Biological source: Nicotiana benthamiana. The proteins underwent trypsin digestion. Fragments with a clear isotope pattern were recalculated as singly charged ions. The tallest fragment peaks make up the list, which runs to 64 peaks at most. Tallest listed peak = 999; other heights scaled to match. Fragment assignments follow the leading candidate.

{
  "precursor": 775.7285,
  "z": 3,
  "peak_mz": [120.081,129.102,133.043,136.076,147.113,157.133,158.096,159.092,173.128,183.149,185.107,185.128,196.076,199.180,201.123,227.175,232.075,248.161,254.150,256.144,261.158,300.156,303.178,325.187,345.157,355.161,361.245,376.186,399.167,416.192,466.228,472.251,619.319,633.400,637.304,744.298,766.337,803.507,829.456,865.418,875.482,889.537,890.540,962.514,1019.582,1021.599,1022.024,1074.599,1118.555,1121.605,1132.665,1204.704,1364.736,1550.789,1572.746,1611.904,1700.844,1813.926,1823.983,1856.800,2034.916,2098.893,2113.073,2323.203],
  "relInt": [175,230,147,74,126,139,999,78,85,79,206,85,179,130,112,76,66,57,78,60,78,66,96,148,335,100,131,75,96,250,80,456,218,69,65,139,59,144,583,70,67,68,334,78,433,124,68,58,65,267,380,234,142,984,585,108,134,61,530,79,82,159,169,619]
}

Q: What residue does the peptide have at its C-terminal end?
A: K, that is, lysine.

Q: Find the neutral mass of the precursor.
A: Subtract 1.00728 from the m/z and multiply the result by 3: 2324.164 Da.

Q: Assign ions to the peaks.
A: {"imm. F": 120.08, "y1-H2O": 129.10, "imm. C(cam)": 133.04, "y1": 147.11, "imm. W": 159.09, "a1": 185.11, "a2": 256.14, "y2": 261.16, "ADI internal": 300.16, "b3": 399.17, "y4": 472.25, "y5": 619.32, "y7": 829.46, "y14": 1572.75, "y15": 1700.84, "y16": 1813.93, "y19": 2113.07}

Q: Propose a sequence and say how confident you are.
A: [Delta:H(2)C(2)]-WADIIKPGC[Carbamidomethyl]VNTDPIFPNNK
Match probability: 90%
Next best: none

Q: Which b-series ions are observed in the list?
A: b3.

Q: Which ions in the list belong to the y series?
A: y1, y2, y4, y5, y7, y14, y15, y16 and y19.

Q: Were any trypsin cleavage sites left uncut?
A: No missed sites.